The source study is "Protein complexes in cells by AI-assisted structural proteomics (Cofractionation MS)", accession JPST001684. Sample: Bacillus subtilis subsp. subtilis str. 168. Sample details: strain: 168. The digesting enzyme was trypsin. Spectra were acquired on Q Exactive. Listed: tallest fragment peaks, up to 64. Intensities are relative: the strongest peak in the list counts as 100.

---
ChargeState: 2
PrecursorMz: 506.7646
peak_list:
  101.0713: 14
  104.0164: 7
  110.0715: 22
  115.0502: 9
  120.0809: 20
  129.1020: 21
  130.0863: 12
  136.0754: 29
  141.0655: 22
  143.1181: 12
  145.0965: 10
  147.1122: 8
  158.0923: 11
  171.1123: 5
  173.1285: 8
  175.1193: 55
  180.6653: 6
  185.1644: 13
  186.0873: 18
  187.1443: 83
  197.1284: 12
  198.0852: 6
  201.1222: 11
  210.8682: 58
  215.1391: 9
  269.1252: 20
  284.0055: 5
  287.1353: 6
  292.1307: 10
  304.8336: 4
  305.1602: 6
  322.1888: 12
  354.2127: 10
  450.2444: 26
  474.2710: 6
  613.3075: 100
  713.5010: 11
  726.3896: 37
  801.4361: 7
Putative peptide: GGATLYQFR
Confidence in the match: 99%
Theoretical neutral mass: 1011.5138 Da
Matched intensity: 64%
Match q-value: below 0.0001
Organism: Bacillus subtilis
Peaks accounted for: 613.3075 (y4) | 187.1443 (internal TL-CO) | 175.1193 (y1) | 726.3896 (y5) | 136.0754 (Imm-Y) | 450.2444 (y3) | 120.0809 (Imm-F) | 269.1252 (b4-H2O) | 186.0873 (b3) | 101.0713 (Imm-Q) | 322.1888 (y2) | 197.1284 (internal TL-H2O) | 158.0923 (a3) | 292.1307 (internal YQ) | 115.0502 (b2) | 215.1391 (internal TL) | 305.1602 (y2-NH3) | 287.1353 (b4)